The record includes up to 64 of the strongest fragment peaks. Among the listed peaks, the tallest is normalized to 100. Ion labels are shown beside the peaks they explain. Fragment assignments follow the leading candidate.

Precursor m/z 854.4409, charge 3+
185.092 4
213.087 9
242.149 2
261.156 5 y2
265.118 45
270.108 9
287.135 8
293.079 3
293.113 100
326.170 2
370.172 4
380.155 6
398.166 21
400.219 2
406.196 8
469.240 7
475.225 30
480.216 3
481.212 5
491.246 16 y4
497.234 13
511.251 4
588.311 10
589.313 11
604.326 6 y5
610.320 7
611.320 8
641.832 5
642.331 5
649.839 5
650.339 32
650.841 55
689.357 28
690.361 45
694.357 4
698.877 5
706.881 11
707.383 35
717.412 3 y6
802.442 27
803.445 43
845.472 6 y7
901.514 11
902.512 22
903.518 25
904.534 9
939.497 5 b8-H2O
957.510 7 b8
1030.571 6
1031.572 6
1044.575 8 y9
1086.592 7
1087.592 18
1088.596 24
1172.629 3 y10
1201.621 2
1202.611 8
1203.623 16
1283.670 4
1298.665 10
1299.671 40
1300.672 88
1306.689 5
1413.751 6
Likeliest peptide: EKLEVVC(cam)VPTSFQAQQLITENK 90%
Modified residues: carbamidomethylation on C7
Molecular formula: C112H185N29O37S
Theoretical neutral mass: 2560.3207 Da
Error: -7.7 ppm
Source protein: Ribose-5-phosphate isomerase (NEMVEDRAFT_v1g247895, A7SX61)
Protein positions: 45-66
Taxon: Nematostella vectensis

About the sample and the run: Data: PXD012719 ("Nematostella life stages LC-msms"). Sampled organism(s): Nematostella vectensis. The proteins were cleaved with trypsin. Instrument: Q Exactive (fragmentation by HCD).